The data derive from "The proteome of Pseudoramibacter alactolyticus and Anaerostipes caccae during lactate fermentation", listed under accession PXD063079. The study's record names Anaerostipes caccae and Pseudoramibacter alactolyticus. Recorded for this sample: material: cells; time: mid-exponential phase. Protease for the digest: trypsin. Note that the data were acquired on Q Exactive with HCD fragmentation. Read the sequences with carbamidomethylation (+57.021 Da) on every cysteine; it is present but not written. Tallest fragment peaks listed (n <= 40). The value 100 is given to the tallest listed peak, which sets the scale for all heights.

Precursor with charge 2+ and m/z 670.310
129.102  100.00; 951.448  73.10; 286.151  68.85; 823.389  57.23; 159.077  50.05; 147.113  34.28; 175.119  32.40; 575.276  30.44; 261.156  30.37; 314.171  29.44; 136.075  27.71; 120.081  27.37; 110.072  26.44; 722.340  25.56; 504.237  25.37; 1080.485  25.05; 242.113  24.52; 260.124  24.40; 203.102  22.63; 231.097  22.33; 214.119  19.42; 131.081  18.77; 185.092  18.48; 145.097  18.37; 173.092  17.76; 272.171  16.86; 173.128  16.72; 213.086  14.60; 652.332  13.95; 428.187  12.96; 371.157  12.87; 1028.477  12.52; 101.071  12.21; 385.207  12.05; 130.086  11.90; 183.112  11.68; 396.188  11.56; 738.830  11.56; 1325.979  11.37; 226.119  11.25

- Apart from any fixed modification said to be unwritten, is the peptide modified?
  No modifications to list.

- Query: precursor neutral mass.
  M = (m/z − 1.00728) × 2 = 1338.605 Da.

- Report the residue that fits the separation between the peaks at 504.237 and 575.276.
  A gap of 71.039 fits alanine (A), residue mass 71.037.

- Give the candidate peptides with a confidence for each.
  TGTEGATFANENK, 99%

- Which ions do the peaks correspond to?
  147.113 → y1
261.156 → y2
504.237 → y4
575.276 → y5
722.340 → y6
823.389 → y7
951.448 → y9
1080.485 → y10
159.077 → b2
260.124 → b3
129.102 → y1-18
130.086 → y1-17
242.113 → b3-18
371.157 → b4-18
131.081 → a2
145.097 → internal-AT-28
173.092 → internal-AT
203.102 → internal-TE-28
213.086 → internal-TE-18
231.097 → internal-TE
120.081 → immonium F

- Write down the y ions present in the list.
  y1, y2, y4, y5, y6, y7, y9 and y10.